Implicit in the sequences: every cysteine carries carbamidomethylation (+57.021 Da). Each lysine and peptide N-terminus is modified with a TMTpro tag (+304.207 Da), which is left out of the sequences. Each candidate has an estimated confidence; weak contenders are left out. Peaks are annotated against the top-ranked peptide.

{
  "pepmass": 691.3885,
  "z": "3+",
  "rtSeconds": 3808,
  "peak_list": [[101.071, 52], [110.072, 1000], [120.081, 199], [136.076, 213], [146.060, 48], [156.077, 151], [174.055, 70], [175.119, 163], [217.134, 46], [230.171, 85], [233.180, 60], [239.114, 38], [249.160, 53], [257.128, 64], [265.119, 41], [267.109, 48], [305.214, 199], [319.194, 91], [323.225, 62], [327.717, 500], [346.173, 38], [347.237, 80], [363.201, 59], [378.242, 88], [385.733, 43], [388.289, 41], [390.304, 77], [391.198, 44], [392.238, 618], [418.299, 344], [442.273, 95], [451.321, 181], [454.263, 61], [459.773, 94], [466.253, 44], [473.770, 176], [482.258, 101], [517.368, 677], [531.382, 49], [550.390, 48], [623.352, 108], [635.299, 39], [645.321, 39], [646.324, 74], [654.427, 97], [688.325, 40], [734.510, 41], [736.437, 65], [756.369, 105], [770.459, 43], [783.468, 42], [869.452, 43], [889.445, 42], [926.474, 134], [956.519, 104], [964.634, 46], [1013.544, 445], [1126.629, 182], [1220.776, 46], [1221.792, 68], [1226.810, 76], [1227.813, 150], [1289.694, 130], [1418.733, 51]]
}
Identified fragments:
| m/z | ion |
|---|---|
| 175.119 | y_1 |
| 363.201 | y_3 |
| 623.352 | y_5 |
| 736.437 | y_6 |
| 956.519 | y_8 |
| 1013.544 | y_9 |
| 1126.629 | y_10 |
| 1289.694 | y_11 |
| 1418.733 | y_12 |
| 418.299 | b_1 |
| 517.368 | b_2 |
| 654.427 | b_3 |
| 327.717 | b_3^2 |
| 783.468 | b_4 |
| 392.238 | b_4^2 |
| 473.770 | b_5^2 |
| 346.173 | y_3-NH3 |
| 390.304 | a_1 |
| 239.114 | internal HE-CO |
| 267.109 | internal HE |
| 391.198 | internal YIGG |
| 110.072 | immonium H |
| 120.081 | immonium F |
| 136.076 | immonium Y |
| 305.214 | cleaved tag |
Ranking: {"IVHEYIGGYIFLSTR": "very strong"}
Calculated monoisotopic mass: 2071.1427 Da
Precursor error: +0.5 ppm
Explained intensity: 67%

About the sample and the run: This one is from Homo sapiens. Experimental condition: material: cells; health: childhood B cell precursor acute lymphoblastic leukemia; extract: soluble protein after heat treatment; fraction: 55. Protease used: trypsin. Acquisition: HCD on Q Exactive HF.